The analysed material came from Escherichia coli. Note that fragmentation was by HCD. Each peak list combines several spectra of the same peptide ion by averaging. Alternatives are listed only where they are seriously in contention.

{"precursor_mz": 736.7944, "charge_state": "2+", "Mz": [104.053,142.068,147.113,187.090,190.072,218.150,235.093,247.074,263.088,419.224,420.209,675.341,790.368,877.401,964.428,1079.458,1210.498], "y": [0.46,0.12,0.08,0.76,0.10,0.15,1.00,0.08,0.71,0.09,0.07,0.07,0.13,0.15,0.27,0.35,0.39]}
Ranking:
1. MMMDSSN[+0.9840]QQSNAK	likely
2. MMMDSSNQQSN[+0.9840]AK	long shot
Positional isomers that this scan does not fully resolve.
Peak identities, taking the likeliest candidate:
104.053	immonium M
147.113	y1
218.150	y2
235.093	a2
247.074	internal MD
263.088	b2
419.224	y4
675.341	y6
790.368	y7
877.401	y8
964.428	y9
1079.458	y10
1210.498	y11